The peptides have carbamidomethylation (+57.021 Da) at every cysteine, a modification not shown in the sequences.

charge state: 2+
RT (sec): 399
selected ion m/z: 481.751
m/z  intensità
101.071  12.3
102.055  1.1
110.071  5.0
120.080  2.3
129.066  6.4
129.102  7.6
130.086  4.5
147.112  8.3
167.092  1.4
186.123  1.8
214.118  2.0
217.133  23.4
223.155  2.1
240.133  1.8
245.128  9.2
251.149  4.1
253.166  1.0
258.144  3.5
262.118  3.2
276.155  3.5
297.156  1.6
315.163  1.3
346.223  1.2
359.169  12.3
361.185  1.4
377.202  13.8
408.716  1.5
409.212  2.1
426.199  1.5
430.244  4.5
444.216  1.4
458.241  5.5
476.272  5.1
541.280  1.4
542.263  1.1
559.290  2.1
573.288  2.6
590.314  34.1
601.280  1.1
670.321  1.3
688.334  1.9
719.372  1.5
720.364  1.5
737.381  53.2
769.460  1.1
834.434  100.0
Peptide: GAPFNVTEK, probability 0.99
PTMs: none
Chemical formula: C43H67N11O14
Monoisotopic mass: 961.4869 Da
Intensity explained: 92%
Bonds covered: 7 of 8
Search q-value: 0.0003
What each peak is:
a2+	101.071
imm(E)	102.055
imm(F)	120.080
b2+	129.066
y1-H2O+	129.102
y1-NH3+	130.086
y1+	147.112
internal NV-CO	186.123
internal NV	214.118
internal PF-CO	217.133
internal PF	245.128
y2-H2O+	258.144
internal FN	262.118
y2+	276.155
internal NVT-H2O	297.156
internal NVT	315.163
internal PFN	359.169
internal FNV	361.185
y3+	377.202
y7-H2O++	408.716
y7-NH3++	409.212
internal PFNV	458.241
y4+	476.272
internal PFNVT	559.290
y5-NH3+	573.288
y5+	590.314
b7-NH3+	670.321
internal PFNVTE	688.334
y6-H2O+	719.372
y6+	737.381
y7+	834.434

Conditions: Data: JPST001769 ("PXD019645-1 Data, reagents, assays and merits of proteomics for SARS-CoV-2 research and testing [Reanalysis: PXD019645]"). Enzyme: trypsin. The instrument used was Orbitrap Fusion Lumos.